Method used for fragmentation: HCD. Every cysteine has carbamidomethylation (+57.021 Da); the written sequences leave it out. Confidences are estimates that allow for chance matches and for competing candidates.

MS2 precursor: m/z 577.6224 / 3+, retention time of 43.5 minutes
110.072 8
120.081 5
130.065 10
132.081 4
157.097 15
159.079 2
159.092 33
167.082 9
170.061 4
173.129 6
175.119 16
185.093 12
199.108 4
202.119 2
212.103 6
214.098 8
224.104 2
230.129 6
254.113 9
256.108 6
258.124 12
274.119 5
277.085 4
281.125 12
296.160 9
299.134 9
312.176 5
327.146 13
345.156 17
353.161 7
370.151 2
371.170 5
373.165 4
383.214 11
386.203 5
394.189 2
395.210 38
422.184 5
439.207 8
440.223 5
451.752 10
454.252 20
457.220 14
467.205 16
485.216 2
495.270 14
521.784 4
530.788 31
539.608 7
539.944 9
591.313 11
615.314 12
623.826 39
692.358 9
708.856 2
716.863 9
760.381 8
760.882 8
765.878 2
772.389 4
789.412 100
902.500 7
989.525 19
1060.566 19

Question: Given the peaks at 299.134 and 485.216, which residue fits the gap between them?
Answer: A difference of 186.082 is observed; it matches tryptophan (W), residue mass 186.079.

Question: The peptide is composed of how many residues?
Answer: Residue count: 16.

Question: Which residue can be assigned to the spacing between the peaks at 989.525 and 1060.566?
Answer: It works out to 71.041, which fits alanine (A) (residue mass 71.037).

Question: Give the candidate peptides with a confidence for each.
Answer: GGPSWWASLPTHAAHR (0.99)

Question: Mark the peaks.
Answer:
ion	m/z
y1+	175.12
y2+	312.18
y3+	383.21
y4+	454.25
y5+	591.31
y5++	296.16
y6+	692.36
y7+	789.41
y7++	395.21
y8+	902.50
y8++	451.75
y9+	989.53
y9++	495.27
y10+	1060.57
y10++	530.79
y11++	623.83
y12++	716.86
y13++	760.38
y14+++	539.61
b3+	212.10
b4+	299.13
b5+	485.22
y7-NH3+	772.39
y7-H2O++	386.20
y10-H2O++	521.78
y11-NH3++	615.31
b4-H2O+	281.13
b5-H2O+	467.21
a5+	457.22
internal-PS-CO	157.10
internal-PS-H2O	167.08
internal-PS	185.09
internal-PT	199.11
internal-WA-CO	230.13
internal-SW-H2O	256.11
internal-WA	258.12
internal-SW	274.12
internal-WAS-H2O	327.15
internal-WAS	345.16
internal-PSW-H2O	353.16
internal-PSW	371.17
internal-WW	373.17
imm(H)	110.07
imm(W)	159.09
y14+++ 13C	539.94
y13++ 13C	760.88